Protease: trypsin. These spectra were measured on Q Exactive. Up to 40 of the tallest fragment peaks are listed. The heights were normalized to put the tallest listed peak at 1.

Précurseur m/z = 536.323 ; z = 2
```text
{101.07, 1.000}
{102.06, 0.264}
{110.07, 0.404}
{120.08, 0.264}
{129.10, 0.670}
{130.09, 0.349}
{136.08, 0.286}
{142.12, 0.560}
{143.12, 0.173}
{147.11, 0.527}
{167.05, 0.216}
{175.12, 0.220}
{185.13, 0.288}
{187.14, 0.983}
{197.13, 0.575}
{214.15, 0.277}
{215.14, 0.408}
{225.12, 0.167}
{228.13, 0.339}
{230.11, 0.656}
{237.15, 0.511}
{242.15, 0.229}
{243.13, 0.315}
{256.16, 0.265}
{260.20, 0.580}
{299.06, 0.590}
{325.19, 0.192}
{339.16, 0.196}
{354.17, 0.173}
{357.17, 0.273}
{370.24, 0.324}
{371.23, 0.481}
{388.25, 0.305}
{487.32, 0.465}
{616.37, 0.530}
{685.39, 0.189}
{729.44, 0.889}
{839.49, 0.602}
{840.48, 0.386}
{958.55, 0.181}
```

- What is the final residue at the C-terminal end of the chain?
  Lysine, written K.

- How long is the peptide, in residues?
  It has 9 residues.

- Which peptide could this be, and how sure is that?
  {"ITQLEVQLK": "99%"}

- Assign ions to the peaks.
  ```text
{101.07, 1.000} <none>
{102.06, 0.264} <immonium E>
{110.07, 0.404} <none>
{120.08, 0.264} <none>
{129.10, 0.670} <y1-H2O>
{130.09, 0.349} <y1-NH3>
{136.08, 0.286} <none>
{142.12, 0.560} <none>
{143.12, 0.173} <none>
{147.11, 0.527} <y1>
{167.05, 0.216} <none>
{175.12, 0.220} <none>
{185.13, 0.288} <none>
{187.14, 0.983} <a2>
{197.13, 0.575} <b2-H2O>
{214.15, 0.277} <QL-CO internal>
{215.14, 0.408} <b2>
{225.12, 0.167} <LE-H2O internal>
{228.13, 0.339} <VQ internal>
{230.11, 0.656} <TQ internal>
{237.15, 0.511} <none>
{242.15, 0.229} <QL internal>
{243.13, 0.315} <LE internal>
{256.16, 0.265} <none>
{260.20, 0.580} <y2>
{299.06, 0.590} <none>
{325.19, 0.192} <b3-H2O>
{339.16, 0.196} <EVQ-H2O internal>
{354.17, 0.173} <none>
{357.17, 0.273} <EVQ internal>
{370.24, 0.324} <y3-H2O>
{371.23, 0.481} <y3-NH3>
{388.25, 0.305} <y3>
{487.32, 0.465} <y4>
{616.37, 0.530} <y5>
{685.39, 0.189} <none>
{729.44, 0.889} <y6>
{839.49, 0.602} <y7-H2O>
{840.48, 0.386} <y7-NH3>
{958.55, 0.181} <y8>
```

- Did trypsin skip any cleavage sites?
  Missed sites: 0.

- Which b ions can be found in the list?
  b2.

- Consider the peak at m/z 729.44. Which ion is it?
  Peak m/z 729.44 -> y6: the last 6 residues (LEVQLK), charge 1+.

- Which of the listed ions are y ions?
  y1, y2, y3, y4, y5, y6 and y8.